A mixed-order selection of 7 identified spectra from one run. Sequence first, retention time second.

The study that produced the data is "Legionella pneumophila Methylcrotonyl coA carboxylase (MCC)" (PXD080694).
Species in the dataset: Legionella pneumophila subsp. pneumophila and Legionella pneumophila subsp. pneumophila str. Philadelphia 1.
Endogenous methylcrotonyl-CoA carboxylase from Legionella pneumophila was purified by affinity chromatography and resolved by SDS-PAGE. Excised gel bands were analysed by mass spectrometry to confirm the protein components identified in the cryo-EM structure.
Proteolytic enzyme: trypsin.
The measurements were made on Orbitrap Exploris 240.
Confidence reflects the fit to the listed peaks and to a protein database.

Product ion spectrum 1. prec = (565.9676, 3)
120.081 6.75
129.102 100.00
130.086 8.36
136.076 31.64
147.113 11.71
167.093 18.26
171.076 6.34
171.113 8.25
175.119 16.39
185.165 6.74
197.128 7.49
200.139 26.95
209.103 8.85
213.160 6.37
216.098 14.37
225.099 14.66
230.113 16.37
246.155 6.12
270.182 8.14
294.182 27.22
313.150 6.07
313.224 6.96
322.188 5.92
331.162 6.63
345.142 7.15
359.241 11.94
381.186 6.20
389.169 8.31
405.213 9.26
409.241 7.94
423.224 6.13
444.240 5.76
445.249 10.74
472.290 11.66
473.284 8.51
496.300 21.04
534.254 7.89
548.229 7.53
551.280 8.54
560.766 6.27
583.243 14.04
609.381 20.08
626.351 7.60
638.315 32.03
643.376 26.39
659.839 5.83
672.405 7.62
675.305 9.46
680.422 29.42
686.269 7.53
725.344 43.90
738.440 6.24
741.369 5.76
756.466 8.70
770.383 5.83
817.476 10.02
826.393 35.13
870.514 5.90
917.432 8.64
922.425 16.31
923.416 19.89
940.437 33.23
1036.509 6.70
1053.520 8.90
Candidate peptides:
1) AKLTTQINTSSQEFK - 0.99
Peaks accounted for: 129.102 (y1-H2O+) | 725.344 (y6+) | 826.393 (y7+) | 940.437 (y8+) | 638.315 (y5+) | 294.182 (y2+) | 200.139 (b2+) | 643.376 (b6+) | 923.416 (y8-NH3+) | 230.113 (int(TQ)) | 922.425 (y8-H2O+) | 216.098 (int(NT)) | 147.113 (y1+) | 405.213 (y3-H2O+) | 1053.520 (y9+) | 756.466 (b7+) | 551.280 (y4+) | 130.086 (y1-NH3+) | 534.254 (y4-NH3+) | 626.351 (b6-NH3+) | 345.142 (int(SQE)) | 313.224 (b3+) | 120.081 (imm F) | 331.162 (int(TTQ)) | 423.224 (y3+) | 313.150 (int(TTQ-H2O)) | 322.188 (b6++) | 870.514 (b8+)
Elution time: 30.8 minutes

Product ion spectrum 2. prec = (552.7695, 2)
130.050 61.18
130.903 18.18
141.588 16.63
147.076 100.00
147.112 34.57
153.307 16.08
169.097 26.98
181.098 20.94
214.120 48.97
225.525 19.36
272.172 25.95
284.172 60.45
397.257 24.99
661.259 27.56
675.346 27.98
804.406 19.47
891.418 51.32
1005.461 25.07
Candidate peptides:
1) VNSEYDLHK - 0.99
Peaks accounted for: 284.172 (y2+) | 891.418 (y7+) | 214.120 (b2+) | 147.112 (y1+) | 675.346 (y5+) | 1005.461 (y8+) | 397.257 (y3+)
Elution time: 18.9 minutes

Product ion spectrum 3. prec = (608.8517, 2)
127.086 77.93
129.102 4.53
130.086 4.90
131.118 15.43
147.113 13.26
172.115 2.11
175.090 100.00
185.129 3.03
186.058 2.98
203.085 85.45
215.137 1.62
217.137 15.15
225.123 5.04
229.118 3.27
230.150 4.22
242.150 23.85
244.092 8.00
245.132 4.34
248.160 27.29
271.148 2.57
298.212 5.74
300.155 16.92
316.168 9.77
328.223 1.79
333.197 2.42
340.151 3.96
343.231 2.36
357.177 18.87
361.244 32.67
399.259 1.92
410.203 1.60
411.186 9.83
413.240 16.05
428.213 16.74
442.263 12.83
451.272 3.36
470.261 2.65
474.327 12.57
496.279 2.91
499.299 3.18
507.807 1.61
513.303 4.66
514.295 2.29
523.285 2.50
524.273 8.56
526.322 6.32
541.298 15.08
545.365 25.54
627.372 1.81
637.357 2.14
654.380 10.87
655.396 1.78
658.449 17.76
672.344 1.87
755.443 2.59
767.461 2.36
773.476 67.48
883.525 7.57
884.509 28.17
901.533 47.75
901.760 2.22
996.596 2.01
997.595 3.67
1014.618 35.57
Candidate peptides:
1) AMLQDIAILTK - 0.99
Peaks accounted for: 175.090 (a2+) | 203.085 (b2+) | 773.476 (y7+) | 901.533 (y8+) | 1014.618 (y9+) | 361.244 (y3+) | 884.509 (y8-NH3+) | 248.160 (y2+) | 545.365 (y5+) | 242.150 (int(LQ)) | 357.177 (int(LQD)) | 658.449 (y6+) | 300.155 (int(DIA)) | 428.213 (int(QDIA)) | 413.240 (int(DIAI)) | 217.137 (int(ML-CO)) | 147.113 (y1+) | 442.263 (y8-H2O++) | 474.327 (y4+) | 316.168 (b3+) | 244.092 (int(QD)) | 883.525 (y8-H2O+) | 298.212 (int(IAI)) | 130.086 (y1-NH3+) | 129.102 (y1-H2O+) | 245.132 (int(ML)) | 230.150 (y2-H2O+) | 997.595 (y9-NH3+) | 451.272 (y8++) | 229.118 (int(DI)) | 499.299 (y9-NH3++) | 185.129 (int(IA)) | 470.261 (int(LQDI)) | 343.231 (y3-H2O+) | 399.259 (int(AILT)) | 672.344 (b6+) | 328.223 (int(ILT)) | 215.137 (int(LT)) | 507.807 (y9++)
Elution time: 49.9 minutes

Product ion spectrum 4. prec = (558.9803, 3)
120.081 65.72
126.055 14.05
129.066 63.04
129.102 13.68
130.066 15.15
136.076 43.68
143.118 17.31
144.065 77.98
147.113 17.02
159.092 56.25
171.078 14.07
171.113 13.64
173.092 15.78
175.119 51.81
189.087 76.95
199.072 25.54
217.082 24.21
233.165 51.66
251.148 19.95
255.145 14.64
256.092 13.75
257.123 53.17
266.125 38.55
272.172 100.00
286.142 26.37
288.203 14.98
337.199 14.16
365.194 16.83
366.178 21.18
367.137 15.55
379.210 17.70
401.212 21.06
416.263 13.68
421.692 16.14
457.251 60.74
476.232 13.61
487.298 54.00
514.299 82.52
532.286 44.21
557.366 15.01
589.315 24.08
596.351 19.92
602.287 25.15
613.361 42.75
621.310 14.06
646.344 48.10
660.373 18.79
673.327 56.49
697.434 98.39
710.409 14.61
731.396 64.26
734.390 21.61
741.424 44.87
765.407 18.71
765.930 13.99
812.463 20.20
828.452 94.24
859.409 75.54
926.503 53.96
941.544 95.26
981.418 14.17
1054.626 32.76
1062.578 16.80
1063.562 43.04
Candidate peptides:
1) GAQVGAHILSGAVLEPR - 0.99
Peaks accounted for: 272.172 (y2+) | 941.544 (y9+) | 828.452 (y8+) | 514.299 (y4+) | 129.066 (b2+) | 257.123 (b3+) | 175.119 (y1+) | 741.424 (y7+) | 613.361 (y5+) | 266.125 (int(GAH)) | 1054.626 (y10+) | 734.390 (b8+) | 401.212 (y3+) | 596.351 (y11++) | 660.373 (y13++) | 379.210 (int(GAHI)) | 365.194 (int(VGAH)) | 1062.578 (b12+) | 255.145 (y2-NH3+) | 621.310 (b7+)
Looks chimeric with: DTGIDLHNDPLALQR (3+, m/z 559.96): 217.082 (b2+) | 416.263 (y3+) | 487.298 (y4+) | 697.434 (y6+) | 812.463 (y7+) | 926.503 (y8+) | 1063.562 (y9+)
Elution time: 42.5 minutes

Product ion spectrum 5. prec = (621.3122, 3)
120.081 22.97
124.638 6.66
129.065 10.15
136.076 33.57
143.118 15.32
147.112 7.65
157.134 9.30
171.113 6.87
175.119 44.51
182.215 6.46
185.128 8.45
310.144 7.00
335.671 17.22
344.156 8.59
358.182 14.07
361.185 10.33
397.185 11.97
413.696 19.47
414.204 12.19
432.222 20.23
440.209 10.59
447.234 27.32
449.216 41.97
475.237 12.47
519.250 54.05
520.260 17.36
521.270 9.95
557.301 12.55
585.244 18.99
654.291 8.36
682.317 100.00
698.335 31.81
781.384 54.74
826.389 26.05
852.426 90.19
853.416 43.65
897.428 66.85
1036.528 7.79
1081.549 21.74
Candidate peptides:
1) TAHSMGIQAIAVYSAADR - 0.99
Peaks accounted for: 682.317 (y6+) | 852.426 (y8+) | 897.428 (b9+) | 781.384 (y7+) | 519.250 (y5+) | 175.119 (y1+) | 449.216 (b9++) | 136.076 (imm Y) | 698.335 (b7+) | 826.389 (b8+) | 1081.549 (b11+) | 432.222 (y4+) | 413.696 (b8++) | 585.244 (b6+) | 143.118 (int(GI-CO)) | 414.204 (y4-H2O+) | 397.185 (b4+) | 440.209 (b9-H2O++) | 361.185 (y3+) | 157.134 (int(AI-CO)) | 344.156 (y3-NH3+) | 185.128 (int(AI)) | 1036.528 (y10+) | 171.113 (int(GI))
Elution time: 48.8 minutes

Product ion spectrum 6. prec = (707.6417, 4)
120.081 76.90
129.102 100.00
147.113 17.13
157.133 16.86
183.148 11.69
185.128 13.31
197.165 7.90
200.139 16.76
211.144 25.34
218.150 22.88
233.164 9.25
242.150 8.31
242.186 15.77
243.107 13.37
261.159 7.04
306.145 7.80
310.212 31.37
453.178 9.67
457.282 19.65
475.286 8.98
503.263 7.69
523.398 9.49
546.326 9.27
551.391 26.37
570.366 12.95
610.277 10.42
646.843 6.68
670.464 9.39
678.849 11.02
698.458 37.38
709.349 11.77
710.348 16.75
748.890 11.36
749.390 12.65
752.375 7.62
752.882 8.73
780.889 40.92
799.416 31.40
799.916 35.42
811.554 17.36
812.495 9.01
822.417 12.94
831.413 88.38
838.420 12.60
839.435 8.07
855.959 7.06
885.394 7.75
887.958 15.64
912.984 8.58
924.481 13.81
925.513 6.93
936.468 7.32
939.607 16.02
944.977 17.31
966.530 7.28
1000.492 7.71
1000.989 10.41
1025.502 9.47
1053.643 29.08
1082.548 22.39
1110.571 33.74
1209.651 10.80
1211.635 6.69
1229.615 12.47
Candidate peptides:
1) KIPLVFLQNITGFM(ox)VGSKYEASGIAK - 0.99
Peaks accounted for: 129.102 (y1-H2O+) | 831.413 (y16++) | 120.081 (imm F) | 780.889 (y15++) | 698.458 (b6+) | 799.916 (y16-CH4SO++ M+1) | 1110.571 (y11+) | 799.416 (y16-CH4SO++) | 310.212 (int(PLV)) | 1053.643 (b9+) | 551.391 (b5+) | 211.144 (int(IP)) | 218.150 (y2+) | 457.282 (y5-H2O+) | 811.554 (b7+) | 944.977 (y18++) | 147.113 (y1+) | 157.133 (int(IA-CO)) | 200.139 (y2-H2O+) | 939.607 (b8+) | 242.186 (b2+) | 887.958 (y17++) | 243.107 (int(QN)) | 185.128 (int(IA)) | 570.366 (int(PLVFL)) | 822.417 (y16-H2O++) | 749.390 (y15-CH4SO++ M+1) | 838.420 (y8+) | 183.148 (int(IP-CO)) | 748.890 (y15-CH4SO++) | 678.849 (y13++) | 1209.651 (y12+) | 1000.989 (y19-NH3++ M+1) | 453.178 (int(TGFM(ox))) | 523.398 (a5+) | 670.464 (a6+) | 546.326 (y6+) | 233.164 (int(FL-CO)) | 475.286 (y5+) | 752.882 (y14++ M+1) | 242.150 (int(LQ)) | 306.145 (int(TGF)) | 1000.492 (y19-NH3++) | 503.263 (int(FLQN)) | 752.375 (y14++) | 936.468 (y18-NH3++) | 966.530 (y9+) | 855.959 (y17-CH4SO++) | 261.159 (int(FL)) | 1211.635 (b22-H2O++) | 646.843 (y13-CH4SO++)
Elution time: 55.0 minutes

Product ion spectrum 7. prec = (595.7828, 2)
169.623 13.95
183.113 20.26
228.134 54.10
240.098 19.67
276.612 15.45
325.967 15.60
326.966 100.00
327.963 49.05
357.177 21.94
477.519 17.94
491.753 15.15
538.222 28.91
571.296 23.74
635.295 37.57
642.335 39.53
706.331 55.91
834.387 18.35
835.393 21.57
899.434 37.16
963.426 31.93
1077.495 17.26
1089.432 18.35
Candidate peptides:
1) INEQANAM(ox)QR - 0.99
Peaks accounted for: 706.331 (y6+) | 228.134 (b2+) | 642.335 (y6-CH4SO+) | 635.295 (y5+) | 899.434 (y8-CH4SO+) | 963.426 (y8+) | 571.296 (y5-CH4SO+) | 357.177 (b3+) | 834.387 (y7+)
Elution time: 12.5 minutes